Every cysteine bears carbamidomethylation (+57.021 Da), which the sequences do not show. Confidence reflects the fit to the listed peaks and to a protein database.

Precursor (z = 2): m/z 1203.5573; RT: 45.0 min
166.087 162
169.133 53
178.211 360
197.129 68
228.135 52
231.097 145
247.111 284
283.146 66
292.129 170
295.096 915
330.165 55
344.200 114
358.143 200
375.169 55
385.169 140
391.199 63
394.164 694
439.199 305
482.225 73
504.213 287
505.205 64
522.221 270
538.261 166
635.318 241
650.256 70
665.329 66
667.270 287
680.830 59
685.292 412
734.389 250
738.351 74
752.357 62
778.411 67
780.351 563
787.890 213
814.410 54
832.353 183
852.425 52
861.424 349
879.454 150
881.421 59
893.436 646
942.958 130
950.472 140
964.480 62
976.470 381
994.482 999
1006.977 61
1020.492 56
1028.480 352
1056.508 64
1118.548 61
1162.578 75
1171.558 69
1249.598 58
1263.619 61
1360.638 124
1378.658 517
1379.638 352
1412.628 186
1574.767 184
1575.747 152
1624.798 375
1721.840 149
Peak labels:
- 169.133: internal PV-28
- 197.129: internal PV
- 228.135: internal QV
- 231.097: y2-64
- 247.111: internal VM(ox)
- 292.129: internal YQ
- 295.096: y2
- 330.165: y3-64
- 344.200: internal PVF
- 375.169: internal QVM(ox)
- 385.169: internal PASE
- 391.199: internal YQV
- 394.164: y3
- 439.199: internal FYQ
- 482.225: internal PASEP
- 504.213: y4-18
- 505.205: y4-17
- 522.221: y4
- 538.261: internal VFYQ
- 635.318: internal PVFYQ
- 665.329: internal PSETHI
- 667.270: b6
- 680.830: b13-18^2
- 685.292: y5
- 734.389: internal PVFYQV
- 738.351: b14^2
- 752.357: a7
- 780.351: b7
- 787.890: b15^2
- 832.353: y6
- 852.425: b16-18^2
- 861.424: b16^2
- 893.436: b8
- 942.958: b17^2
- 964.480: y8-64
- 976.470: b9-18
- 994.482: b9
- 1006.977: b18^2
- 1028.480: y8
- 1056.508: b19^2
- 1162.578: b11
- 1171.558: precursor-64^2
- 1249.598: b12
- 1360.638: b13-18
- 1378.658: b13
- 1412.628: y12
- 1574.767: b15
- 1575.747: b15 iso1
- 1721.840: b16
Leading candidate: DPSETHILTPASEPVFYQVM(ox)E (0.90)
Calculated monoisotopic mass: 2405.1097 Da
Share of listed intensity explained: 83%
Measured neutral mass: 2405.100 Da
Stretches of unproven order: D1-H6, P10-A11, M20-E21

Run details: Experimental condition: run type: standard; material: synthetic tryptic peptide pool. The measurements used Orbitrap Fusion ETD as the mass spectrometer and HCD for fragmentation. The sample consists of synthetic peptides.